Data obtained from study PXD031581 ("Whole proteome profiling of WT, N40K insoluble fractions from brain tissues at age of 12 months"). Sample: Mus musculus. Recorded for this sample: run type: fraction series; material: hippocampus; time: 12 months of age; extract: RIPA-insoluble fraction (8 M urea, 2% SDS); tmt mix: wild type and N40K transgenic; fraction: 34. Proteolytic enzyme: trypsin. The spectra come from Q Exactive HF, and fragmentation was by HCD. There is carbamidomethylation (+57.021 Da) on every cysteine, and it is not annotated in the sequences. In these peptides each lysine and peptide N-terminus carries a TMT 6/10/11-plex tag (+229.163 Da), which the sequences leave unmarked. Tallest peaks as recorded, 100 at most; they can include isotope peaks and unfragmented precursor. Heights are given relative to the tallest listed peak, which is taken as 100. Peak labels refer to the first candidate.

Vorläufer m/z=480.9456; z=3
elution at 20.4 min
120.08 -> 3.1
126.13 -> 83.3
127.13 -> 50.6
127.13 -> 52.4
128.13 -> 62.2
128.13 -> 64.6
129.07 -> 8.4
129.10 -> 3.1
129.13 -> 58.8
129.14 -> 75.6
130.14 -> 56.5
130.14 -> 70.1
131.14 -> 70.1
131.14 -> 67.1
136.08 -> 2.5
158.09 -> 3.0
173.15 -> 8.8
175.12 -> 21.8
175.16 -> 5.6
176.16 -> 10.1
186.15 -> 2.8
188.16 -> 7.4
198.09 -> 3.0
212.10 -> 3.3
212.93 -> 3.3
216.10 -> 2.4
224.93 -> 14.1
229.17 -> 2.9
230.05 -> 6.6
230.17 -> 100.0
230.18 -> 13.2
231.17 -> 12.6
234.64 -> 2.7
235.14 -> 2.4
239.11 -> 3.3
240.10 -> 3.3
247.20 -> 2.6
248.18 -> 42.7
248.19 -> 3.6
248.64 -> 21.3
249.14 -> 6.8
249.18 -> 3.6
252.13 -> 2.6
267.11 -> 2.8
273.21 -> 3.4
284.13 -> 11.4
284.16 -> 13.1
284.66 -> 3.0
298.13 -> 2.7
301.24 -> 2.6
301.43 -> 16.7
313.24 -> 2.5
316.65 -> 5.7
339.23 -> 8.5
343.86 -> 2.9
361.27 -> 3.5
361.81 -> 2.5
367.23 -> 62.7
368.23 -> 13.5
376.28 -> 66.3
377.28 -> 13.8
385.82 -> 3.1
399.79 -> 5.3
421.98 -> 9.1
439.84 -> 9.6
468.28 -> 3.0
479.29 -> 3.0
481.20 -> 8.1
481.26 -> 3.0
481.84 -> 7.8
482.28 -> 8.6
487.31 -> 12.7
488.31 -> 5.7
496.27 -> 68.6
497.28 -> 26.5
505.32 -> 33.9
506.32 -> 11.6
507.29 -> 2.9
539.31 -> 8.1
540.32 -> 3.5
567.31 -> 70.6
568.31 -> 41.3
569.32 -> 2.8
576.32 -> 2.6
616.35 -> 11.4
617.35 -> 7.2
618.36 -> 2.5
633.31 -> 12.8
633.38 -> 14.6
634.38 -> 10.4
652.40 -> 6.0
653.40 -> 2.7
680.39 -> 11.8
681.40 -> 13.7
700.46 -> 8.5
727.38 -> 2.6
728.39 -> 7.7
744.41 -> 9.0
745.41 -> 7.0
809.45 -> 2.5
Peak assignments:
376.28: y1 +K
505.32: y2 +E
633.38: y3 +Q
367.23: b1 +H
496.27: b2 +E
248.64: b2^2+
567.31: b3 +A
284.16: b3^2+
680.39: b4 +L
487.31: y2-H2O
616.35: y3-NH3
744.41: y4-NH3
339.23: a1
468.28: a2
539.31: a3
652.40: a4
230.17: tag ion
126.13: tag reporter
127.13: tag reporter
127.13: tag reporter
128.13: tag reporter
128.13: tag reporter
129.13: tag reporter
129.14: tag reporter
130.14: tag reporter
130.14: tag reporter
131.14: tag reporter
131.14: tag reporter
231.17: tag ion isotope
249.14: b2^2+ isotope
284.66: b3^2+ isotope
368.23: b1 isotope
377.28: y1 isotope
488.31: y2-H2O isotope
497.28: b2 isotope
506.32: y2 isotope
540.32: a3 isotope
568.31: b3 isotope
569.32: b3 2nd isotope
617.35: y3-NH3 isotope
618.36: y3-NH3 2nd isotope
634.38: y3 isotope
653.40: a4 isotope
745.41: y4-NH3 isotope
Hits:
1. HEALQQEK | confident
Modified residues: only the fixed ones
Elemental formula: C57[13C]8H107N15[15N]2O19
Calculated monoisotopic mass: 1439.8138 Da
Precursor mass error: +0.8 ppm
Share of listed intensity explained: 80%
Bonds covered: 7 of 7
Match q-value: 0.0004
Taxon: Mus musculus
Precursor neutral mass: 1439.815 Da
Order not shown by the fragments: none